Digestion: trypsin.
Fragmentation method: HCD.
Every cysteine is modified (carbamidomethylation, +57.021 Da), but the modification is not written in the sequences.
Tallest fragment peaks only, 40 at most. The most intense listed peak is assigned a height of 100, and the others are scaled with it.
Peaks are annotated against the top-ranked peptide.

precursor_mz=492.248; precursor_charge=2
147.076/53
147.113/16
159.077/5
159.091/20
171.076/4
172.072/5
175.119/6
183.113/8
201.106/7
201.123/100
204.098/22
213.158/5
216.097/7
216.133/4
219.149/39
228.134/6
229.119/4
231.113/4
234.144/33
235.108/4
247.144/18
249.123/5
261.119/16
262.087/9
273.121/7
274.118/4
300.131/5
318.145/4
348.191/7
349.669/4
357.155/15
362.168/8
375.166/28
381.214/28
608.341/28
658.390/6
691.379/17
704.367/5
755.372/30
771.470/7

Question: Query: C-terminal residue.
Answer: It is lysine (K).

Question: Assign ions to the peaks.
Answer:
y1 +K	147.113
y2 +S	234.144
y3 +F	381.214
y5 +NL	608.341
y6 +M(ox)	755.372
b2 +DL	229.119
y2-H2O	216.133
y6-CH4SO	691.379
a2	201.123
int NL	228.134
int FS	235.108
int M(ox)N	262.087
int LFS	348.191

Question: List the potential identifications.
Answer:
* DLM(ox)NLFSK (confident)